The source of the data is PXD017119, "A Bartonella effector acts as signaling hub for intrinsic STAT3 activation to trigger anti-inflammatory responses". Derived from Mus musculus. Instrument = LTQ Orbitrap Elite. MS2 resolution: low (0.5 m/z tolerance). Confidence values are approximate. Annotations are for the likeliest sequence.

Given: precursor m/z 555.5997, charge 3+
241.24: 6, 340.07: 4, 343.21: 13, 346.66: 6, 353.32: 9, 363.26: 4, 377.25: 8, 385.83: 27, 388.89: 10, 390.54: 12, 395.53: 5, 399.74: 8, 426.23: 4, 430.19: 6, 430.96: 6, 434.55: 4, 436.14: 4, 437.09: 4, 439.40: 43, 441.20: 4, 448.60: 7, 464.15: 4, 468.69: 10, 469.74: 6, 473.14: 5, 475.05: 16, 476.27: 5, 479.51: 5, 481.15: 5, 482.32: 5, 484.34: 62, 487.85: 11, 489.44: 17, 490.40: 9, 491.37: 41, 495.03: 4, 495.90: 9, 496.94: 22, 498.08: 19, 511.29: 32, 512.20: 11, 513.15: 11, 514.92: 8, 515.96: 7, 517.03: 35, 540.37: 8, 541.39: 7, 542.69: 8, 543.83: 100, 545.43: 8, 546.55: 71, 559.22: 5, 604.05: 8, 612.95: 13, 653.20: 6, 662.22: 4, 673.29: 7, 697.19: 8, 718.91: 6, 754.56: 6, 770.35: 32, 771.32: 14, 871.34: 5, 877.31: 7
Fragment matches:
343.21,y3
559.22,y5
673.29,y6
770.35,y7
385.83,y7^2
496.94,b9^2
439.40,b8-18^2
487.85,b9-18^2
612.95,b12-98^2
771.32,y7 13C
Rank 1: RRVSGSAT[Phospho]PNSEAPR
Chance of being right: 40%
Also possible: RRVS[Phospho]GSATPNSEAPR (confidence 30%); RRVSGS[Phospho]ATPNSEAPR (confidence 25%)
Protein's organism: Mus musculus; Measured neutral mass: 1663.777 Da